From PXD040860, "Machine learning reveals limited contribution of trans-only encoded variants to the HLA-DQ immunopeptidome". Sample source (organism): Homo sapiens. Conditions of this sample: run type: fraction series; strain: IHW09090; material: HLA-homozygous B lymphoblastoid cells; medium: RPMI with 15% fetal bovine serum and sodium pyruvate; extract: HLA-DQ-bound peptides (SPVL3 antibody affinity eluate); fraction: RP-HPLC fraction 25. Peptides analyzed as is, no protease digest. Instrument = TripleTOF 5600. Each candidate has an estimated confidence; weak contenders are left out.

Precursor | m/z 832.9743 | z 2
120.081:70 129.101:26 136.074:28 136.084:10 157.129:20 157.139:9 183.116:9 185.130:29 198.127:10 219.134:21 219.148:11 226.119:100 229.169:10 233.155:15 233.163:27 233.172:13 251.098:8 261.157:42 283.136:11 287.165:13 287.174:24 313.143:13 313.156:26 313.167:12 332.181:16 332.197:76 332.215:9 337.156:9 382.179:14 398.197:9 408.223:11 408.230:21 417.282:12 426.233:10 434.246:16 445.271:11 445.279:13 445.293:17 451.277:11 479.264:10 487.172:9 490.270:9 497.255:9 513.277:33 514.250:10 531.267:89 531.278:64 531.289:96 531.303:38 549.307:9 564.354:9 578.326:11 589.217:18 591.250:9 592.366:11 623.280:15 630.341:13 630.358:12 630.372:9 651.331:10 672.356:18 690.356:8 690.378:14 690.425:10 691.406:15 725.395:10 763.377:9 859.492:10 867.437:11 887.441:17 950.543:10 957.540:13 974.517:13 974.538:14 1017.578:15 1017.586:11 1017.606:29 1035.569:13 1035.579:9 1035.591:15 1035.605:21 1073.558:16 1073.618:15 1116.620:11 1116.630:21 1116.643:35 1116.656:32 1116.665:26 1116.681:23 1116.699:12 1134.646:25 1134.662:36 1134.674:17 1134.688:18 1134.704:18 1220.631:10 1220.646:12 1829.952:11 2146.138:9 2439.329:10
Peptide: AIFLFVDKTVPQSSL
Match confidence: very strong
Could also be: none
PTMs: none
Precursor error: +9.3 ppm
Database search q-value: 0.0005
Precursor neutral mass: 1663.934 Da
Stretches of unproven order: A1-I2, K8-T9, P11-S13, S14-L15
Annotated peaks: 120.081 -> imm(F), 157.129 -> a2, 185.130 -> b2, 219.134 -> y2, 313.156 -> int(PQS), 332.197 -> b3, 408.230 -> int(FLF), 417.282 -> a4, 426.233 -> int(TVPQ), 445.279 -> b4, 479.264 -> y9-NH3++, 490.270 -> int(FVDK), 513.277 -> y5-H2O, 514.250 -> y5-NH3, 531.278 -> y5, 564.354 -> a5, 592.366 -> b5, 630.341 -> y6, 691.406 -> b6, 859.492 -> y8, 974.517 -> y9, 1017.578 -> b9-H2O, 1035.591 -> b9, 1073.558 -> y10, 1116.643 -> b10-H2O, 1134.662 -> b10, 1220.646 -> y11